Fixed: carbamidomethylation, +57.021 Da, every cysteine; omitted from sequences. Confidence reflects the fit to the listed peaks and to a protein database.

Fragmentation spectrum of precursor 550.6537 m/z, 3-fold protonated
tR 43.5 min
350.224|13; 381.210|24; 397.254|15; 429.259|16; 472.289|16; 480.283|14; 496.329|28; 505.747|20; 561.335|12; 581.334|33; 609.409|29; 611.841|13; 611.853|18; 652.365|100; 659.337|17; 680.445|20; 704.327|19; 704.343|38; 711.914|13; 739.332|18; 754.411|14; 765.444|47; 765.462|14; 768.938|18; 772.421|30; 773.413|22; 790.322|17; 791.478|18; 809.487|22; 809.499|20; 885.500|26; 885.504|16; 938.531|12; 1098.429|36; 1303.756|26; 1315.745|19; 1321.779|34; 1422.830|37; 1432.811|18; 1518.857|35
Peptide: LNTVTKDILATVYAK [0.99]
Modifications: none | Precursor mass error: -0.4 ppm | Matched intensity: 51% | Cleavages seen: 12 of 14 | Observed mass: 1648.939 Da | Order not fixed by the main ion series: K6-D7, A14-K15
Fragment matches: 381.210 (y3), 480.283 (y4), 581.334 (y5), 652.365 (y6), 765.444 (y7), 561.335 (y10++), 611.853 (y11++), 1321.779 (y12), 1422.830 (y13), 711.914 (y13++), 768.938 (y14++), 772.421 (b7), 885.504 (b8), 1432.811 (b13), 1303.756 (y12-H2O), 1518.857 (y14-H2O), 754.411 (b7-H2O)

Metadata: The sample derives from Chryseobacterium nematophagum. Protease for the digest: trypsin. MS/MS acquired on timsTOF HT.